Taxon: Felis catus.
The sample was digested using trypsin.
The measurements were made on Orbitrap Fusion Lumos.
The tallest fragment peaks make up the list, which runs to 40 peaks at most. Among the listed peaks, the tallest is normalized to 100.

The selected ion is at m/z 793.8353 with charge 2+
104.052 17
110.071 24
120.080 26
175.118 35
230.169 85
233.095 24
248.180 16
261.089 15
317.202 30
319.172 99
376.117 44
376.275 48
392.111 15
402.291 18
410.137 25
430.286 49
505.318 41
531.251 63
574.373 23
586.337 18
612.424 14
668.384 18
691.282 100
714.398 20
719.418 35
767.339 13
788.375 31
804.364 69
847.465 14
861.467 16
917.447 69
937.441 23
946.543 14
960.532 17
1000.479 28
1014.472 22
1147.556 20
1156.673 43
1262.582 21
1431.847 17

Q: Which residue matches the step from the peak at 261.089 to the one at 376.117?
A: Observed 115.028, residue mass 115.027, matched to aspartate (D).

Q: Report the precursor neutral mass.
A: The neutral mass is 1585.656 Da, from (m/z − 1.00728) × 2.

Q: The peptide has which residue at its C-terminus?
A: Arginine, i.e. R.

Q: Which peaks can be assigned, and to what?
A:
y1 175.118
y3 319.172
y5 531.251
y6 691.282
y7 804.364
y8 917.447
b2 261.089
b3 376.117
y9-CH4SO 1000.479
y10-CH4SO 1147.556
y11-CH4SO 1262.582
a2 233.095
int. DFM(ox) 410.137
immonium M 104.052
immonium F 120.080

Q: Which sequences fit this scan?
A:
* MEDFM(ox)LLC(cam)PDGSR, probability 99%

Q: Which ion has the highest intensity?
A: Peak at m/z 691.282, assigned y6: the last 6 residues (CPDGSR), charge 1+.

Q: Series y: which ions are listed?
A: y1, y3, y5, y6, y7 and y8.

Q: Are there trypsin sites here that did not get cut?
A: No missed sites.

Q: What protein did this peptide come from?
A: Serotransferrin (TF, A0ABI7XZV6), residues 585 to 597.